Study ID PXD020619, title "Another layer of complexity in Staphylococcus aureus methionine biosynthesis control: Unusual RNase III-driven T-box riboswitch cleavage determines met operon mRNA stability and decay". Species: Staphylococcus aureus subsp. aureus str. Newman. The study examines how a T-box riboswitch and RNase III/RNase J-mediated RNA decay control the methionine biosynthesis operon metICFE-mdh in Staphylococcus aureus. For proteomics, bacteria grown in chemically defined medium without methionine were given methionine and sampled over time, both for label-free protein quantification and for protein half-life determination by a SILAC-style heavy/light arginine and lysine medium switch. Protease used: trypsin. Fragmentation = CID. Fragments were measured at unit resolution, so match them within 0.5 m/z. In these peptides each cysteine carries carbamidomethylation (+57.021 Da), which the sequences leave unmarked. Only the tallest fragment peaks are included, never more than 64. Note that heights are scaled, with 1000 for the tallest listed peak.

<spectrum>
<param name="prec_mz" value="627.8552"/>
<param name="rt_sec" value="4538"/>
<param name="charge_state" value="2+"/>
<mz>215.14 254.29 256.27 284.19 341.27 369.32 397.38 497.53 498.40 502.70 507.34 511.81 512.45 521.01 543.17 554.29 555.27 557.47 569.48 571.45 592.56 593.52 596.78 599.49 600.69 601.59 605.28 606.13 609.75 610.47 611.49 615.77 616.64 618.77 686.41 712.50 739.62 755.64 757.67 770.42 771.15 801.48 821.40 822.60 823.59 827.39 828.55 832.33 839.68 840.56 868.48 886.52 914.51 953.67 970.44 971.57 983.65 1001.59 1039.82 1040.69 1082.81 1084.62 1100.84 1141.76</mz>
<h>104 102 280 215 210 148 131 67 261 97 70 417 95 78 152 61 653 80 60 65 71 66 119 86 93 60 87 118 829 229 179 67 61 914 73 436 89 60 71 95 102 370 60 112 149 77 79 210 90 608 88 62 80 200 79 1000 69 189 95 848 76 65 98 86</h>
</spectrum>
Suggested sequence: LTSIQTLEDVK(+8)
Chance of being right: 99%
Next best: n/a
Modified residues: a heavy SILAC label on K11
Formula: C48[13C]6H95N11[15N]2O20
Precursor error: +0.0 ppm
Explained intensity: 44%
Cleavages seen: 9 of 10
Fragment matches: parent-H2O++ 618.77 | y9 1040.69 | y7 840.56 | y6 712.50 | y4 498.40 | b3-H2O 284.19 | y8 953.67 | b9 1001.59 | y5 611.49 | y7-NH3 823.59 | y3 369.32 | b4-H2O 397.38 | y7-H2O 822.60 | b2 215.14 | y2 254.29 | b7-H2O 739.62 | b8-H2O 868.48 | y10 1141.76 | y9++ 521.01 | b10-H2O 1082.81 | b7 757.67 | b9-H2O 983.65 | y10++ 571.45 | b8 886.52